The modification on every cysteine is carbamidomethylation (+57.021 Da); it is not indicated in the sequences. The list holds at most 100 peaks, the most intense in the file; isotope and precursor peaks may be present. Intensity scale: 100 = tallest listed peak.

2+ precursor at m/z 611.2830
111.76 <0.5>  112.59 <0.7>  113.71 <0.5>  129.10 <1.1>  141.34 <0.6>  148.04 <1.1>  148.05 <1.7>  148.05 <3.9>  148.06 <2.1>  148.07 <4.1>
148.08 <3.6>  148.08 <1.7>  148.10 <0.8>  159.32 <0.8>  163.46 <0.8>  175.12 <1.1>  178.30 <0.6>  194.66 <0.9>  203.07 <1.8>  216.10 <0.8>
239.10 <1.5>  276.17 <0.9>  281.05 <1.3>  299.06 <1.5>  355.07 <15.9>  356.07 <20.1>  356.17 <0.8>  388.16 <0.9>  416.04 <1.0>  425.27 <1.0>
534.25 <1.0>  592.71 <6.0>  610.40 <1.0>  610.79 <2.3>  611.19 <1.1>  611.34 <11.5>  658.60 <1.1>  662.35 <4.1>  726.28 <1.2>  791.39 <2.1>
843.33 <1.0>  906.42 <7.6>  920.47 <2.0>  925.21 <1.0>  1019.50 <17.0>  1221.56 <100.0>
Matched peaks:
175.12,y1
203.07,b2
534.25,y4
662.35,y5
791.39,y6
906.42,y7
1019.50,y8
1221.56,prec
First choice: SDLDEKETER
Estimated probability: 99%
Formula: C48H80N14O23
Monoisotopic mass: 1220.5521 Da
Mass error: -0.5 ppm
Bond coverage: 6 of 9
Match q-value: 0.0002
Source protein: Cytospin-A (SPECC1L, Q69YQ0)
Position in protein: 674-683
Neutral mass: 1220.551 Da
Residues the ladder does not order: S1-D2, E7-E9

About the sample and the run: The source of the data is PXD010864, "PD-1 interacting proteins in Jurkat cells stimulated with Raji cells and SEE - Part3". Sample organism: Homo sapiens. Sample conditions: strain: Jurkat T cells with Raji B cells; material: cell lysate; extract: Strep-Tactin affinity purification of PD-1 complexes. The protein sample was treated with trypsin for digestion. Mass spectrometer: Orbitrap Fusion Lumos. Peaks come from MaxQuant's processed lists, in which most multiply charged fragments are given as 1+.